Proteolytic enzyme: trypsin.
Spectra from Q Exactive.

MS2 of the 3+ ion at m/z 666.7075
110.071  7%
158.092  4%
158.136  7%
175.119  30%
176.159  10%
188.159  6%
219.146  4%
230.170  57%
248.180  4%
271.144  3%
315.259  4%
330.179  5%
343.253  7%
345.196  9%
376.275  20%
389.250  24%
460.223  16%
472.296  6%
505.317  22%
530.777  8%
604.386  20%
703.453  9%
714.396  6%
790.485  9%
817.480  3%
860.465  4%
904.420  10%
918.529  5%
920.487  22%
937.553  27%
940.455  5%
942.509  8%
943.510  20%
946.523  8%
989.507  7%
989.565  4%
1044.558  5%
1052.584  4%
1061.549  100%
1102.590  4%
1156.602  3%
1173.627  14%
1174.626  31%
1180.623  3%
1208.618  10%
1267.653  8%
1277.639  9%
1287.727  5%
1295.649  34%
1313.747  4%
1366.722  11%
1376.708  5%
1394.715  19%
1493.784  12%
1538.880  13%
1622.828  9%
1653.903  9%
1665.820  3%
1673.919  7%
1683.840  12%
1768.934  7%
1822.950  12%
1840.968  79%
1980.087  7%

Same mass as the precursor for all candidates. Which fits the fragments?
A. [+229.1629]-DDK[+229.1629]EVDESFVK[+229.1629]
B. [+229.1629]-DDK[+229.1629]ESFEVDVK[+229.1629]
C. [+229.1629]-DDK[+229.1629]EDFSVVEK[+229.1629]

Result: C, [+229.1629]-DDK[+229.1629]EDFSVVEK[+229.1629]. Matches among the b and y ions: 10 for A, 10 for B and 19 for C.

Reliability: 99%
Interpreted peaks: 1061.549 -> b5, 230.170 -> tag ion, 1295.649 -> b7, 937.553 -> y6, 505.317 -> y2, 604.386 -> y3, 376.275 -> y1, 1394.715 -> b8, 460.223 -> b2, 1538.880 -> y9, 1493.784 -> b9, 1366.722 -> a8, 1208.618 -> b6, 1277.639 -> b7-H2O, 1622.828 -> b10, 345.196 -> b1, 703.453 -> y4, 790.485 -> y5, 1653.903 -> y10, 1267.653 -> a7, 946.523 -> b4, 918.529 -> a4, 1376.708 -> b8-H2O, 1052.584 -> y7, 817.480 -> b3, 1180.623 -> a6